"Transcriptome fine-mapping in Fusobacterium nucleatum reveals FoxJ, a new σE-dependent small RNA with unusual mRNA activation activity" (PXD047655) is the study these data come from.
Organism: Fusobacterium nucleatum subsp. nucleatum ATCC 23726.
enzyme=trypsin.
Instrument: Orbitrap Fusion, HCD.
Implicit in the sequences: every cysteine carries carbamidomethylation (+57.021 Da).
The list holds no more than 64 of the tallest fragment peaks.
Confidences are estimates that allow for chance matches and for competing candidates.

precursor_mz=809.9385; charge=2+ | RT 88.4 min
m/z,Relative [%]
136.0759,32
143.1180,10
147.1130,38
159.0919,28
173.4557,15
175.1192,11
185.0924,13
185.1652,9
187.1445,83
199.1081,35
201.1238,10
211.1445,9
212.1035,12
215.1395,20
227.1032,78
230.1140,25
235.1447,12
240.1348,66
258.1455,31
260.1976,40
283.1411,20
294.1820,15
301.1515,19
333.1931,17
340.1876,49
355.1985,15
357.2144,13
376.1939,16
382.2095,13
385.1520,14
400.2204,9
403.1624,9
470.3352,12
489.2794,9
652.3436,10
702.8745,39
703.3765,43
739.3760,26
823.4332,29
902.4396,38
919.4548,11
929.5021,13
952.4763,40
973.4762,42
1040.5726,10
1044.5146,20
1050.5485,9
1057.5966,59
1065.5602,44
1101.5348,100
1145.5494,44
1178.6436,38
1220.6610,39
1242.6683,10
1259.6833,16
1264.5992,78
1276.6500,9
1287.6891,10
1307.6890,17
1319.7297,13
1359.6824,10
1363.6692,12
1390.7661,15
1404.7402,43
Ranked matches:
1. TLPELIEYREDLK (0.99)
Modifications: none
Formula: C73H119N17O24
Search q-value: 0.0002
Source protein: DNA repair protein RecN (recN, D5RDZ1)
Location: 323-335
Organism: Fusobacterium nucleatum
Neutral mass: 1617.862 Da
Residues the ladder does not order: T1-L2, Y8-D11
Peak identities: 187.1445 (a(2)); 340.1876 (int(LPE)); 1065.5602 (y(8)); 703.3765 (y(11)++ M+1); 1404.7402 (y(11)); 952.4763 (y(7)); 260.1976 (y(2)); 702.8745 (y(11)++); 1178.6436 (y(9)); 147.1130 (y(1)); 136.0759 (immonium Y); 823.4332 (y(6)); 215.1395 (b(2)); 1307.6890 (y(10)); 294.1820 (b(3)-H2O); 357.2144 (y(3)-H2O); 1359.6824 (b(11))
Looks chimeric with: QTAVYPNRFPLWK (2+, m/z 810.44): 230.1140 (b(2)); 301.1515 (b(3)); 333.1931 (y(2)); 400.2204 (b(4)); 1057.5966 (y(8)); 1220.6610 (y(9)); 1287.6891 (b(11)); 1319.7297 (y(10)); 1390.7661 (y(11))